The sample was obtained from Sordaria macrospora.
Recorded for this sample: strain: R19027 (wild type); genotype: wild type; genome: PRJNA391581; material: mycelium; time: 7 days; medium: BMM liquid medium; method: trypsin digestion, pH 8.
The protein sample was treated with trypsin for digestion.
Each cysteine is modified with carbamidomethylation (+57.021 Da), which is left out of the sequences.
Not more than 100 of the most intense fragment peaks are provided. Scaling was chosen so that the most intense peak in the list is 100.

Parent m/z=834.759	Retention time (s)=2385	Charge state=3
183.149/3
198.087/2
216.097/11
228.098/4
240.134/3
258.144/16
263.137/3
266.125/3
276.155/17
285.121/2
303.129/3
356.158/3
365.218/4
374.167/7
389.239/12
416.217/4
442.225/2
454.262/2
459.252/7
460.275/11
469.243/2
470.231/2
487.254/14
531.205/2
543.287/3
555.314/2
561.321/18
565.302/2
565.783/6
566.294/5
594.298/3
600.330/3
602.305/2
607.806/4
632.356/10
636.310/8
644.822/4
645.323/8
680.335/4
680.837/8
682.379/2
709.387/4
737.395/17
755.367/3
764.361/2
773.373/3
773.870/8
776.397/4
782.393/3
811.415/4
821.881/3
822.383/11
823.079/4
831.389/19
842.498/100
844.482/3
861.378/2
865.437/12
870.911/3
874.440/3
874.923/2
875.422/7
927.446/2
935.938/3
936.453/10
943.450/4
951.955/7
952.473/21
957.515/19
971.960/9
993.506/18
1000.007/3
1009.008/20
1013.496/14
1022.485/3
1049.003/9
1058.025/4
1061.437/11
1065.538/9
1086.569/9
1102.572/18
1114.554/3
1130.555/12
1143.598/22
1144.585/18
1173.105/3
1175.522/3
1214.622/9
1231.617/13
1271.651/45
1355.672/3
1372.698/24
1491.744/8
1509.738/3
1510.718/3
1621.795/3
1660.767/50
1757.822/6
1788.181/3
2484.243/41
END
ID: ASSQLLHQQHTGAGEDPLATALEK
ID confidence: almost certain, 99%
Lower-ranked matches: none
Modifications: none
Chemical formula: C106H172N32O38
Calculated mass: 2501.2510 Da
Bonds covered: 19 of 23
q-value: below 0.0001
Protein: BAR domain-containing protein (SMACR_12585, A0A8S9A0N5)
Observed mass: 2501.255 Da
Peptide ends: one end was not made by the enzyme
Order not fixed by the main ion series: A1-Q4, E23-K24
Peak assignments:
| m/z | ion |
|---|---|
| 198.087 | internal SQ-H2O |
| 216.097 | internal SQ |
| 228.098 | b3-H2O |
| 258.144 | y2-H2O |
| 266.125 | internal HQ |
| 276.155 | y2 |
| 285.121 | internal SSQ-H2O |
| 303.129 | internal SSQ |
| 356.158 | b4-H2O |
| 374.167 | b4 |
| 389.239 | y3 |
| 454.262 | internal PLATA |
| 459.252 | a5 |
| 460.275 | y4 |
| 469.243 | b5-H2O |
| 470.231 | b5-NH3 |
| 487.254 | b5 |
| 561.321 | y5 |
| 565.783 | b10++ |
| 600.330 | b6 |
| 607.806 | y12++ |
| 632.356 | y6 |
| 636.310 | b12-NH3++ |
| 644.822 | b12++ |
| 680.335 | b13++ |
| 737.395 | b7 |
| 755.367 | y15++ |
| 764.361 | b15-H2O++ |
| 773.373 | b15++ |
| 821.881 | b16-H2O++ |
| 822.383 | b16-NH3++ |
| 842.498 | y8 |
| 865.437 | b8 |
| 870.911 | b17-NH3++ |
| 874.440 | y17-H2O++ |
| 874.923 | y17-NH3++ |
| 927.446 | b18-NH3++ |
| 935.938 | b18++ |
| 943.450 | y18-NH3++ |
| 951.955 | y18++ |
| 957.515 | y9 |
| 993.506 | b9 |
| 1000.007 | y19-NH3++ |
| 1013.496 | b20-NH3++ |
| 1049.003 | b21-NH3++ |
| 1086.569 | y10 |
| 1102.572 | a10 |
| 1130.555 | b10 |
| 1143.598 | y11 |
| 1214.622 | y12 |
| 1231.617 | b11 |
| 1271.651 | y13 |
| 1355.672 | y14-NH3 |
| 1372.698 | y14 |
| 1491.744 | y15-H2O |
| 1509.738 | y15 |
| 1660.767 | b16 |
| 1757.822 | b17 |